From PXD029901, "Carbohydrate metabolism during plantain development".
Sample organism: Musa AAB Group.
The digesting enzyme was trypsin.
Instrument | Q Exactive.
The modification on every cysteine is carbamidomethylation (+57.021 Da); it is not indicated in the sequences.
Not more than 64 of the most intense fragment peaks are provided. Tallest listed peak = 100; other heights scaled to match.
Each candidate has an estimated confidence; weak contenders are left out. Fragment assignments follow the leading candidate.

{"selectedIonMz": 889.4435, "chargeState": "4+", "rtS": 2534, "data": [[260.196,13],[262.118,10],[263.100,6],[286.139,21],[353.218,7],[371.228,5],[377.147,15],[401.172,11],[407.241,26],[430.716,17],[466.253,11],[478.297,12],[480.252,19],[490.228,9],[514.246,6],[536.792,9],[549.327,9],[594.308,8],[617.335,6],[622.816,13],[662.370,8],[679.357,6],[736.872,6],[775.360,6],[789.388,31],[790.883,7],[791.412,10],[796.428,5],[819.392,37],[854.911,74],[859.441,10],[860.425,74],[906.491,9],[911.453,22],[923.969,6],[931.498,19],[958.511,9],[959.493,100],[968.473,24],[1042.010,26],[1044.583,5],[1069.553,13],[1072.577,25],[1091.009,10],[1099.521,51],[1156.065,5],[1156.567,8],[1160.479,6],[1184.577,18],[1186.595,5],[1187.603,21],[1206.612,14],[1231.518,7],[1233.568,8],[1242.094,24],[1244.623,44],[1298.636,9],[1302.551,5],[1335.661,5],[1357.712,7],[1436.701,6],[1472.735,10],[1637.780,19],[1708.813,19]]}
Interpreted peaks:
y2	260.20
y4	478.30
y8	906.49
y9	1069.55
y10	1206.61
y11	1335.66
y12	1436.70
y14^2+	790.88
y15	1637.78
y15^2+	819.39
y16	1708.81
y16^2+	854.91
y17^2+	911.45
y18^2+	968.47
y19^2+	1042.01
y20^2+	1099.52
y21^2+	1156.07
y22^2+	1184.58
y23^2+	1242.09
y24^2+	1298.64
b5	617.34
b7	789.39
b8	860.43
b8^2+	430.72
b9	959.49
b9^2+	480.25
b10	1072.58
b10^2+	536.79
b11	1187.60
b11^2+	594.31
b12	1244.62
b12^2+	622.82
b13	1357.71
b13^2+	679.36
b14	1472.74
b14^2+	736.87
b17^2+	923.97
y20-NH3^2+	1091.01
y23-NH3^2+	1233.57
a9	931.50
a10	1044.58
internal FN	262.12
internal DF	263.10
internal LGD	286.14
internal DFN	377.15
internal IDFN	490.23
y21^2+ 13C	1156.57
Sequence: YSRPLGDAVLDGIDFNIAGGSTEHYDELAAFLK (0.99)
Modifications: none; Chemical formula: C160H240N40O52; Calculated monoisotopic mass: 3553.7365 Da; Precursor mass error: +2.4 ppm; Matched intensity: 86%; Backbone bonds with an ion: 21 of 32; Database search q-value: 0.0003; Residues the ladder does not order: Y1-L5, G6-D7, G20-S21, D26-A29, A30-F31, L32-K33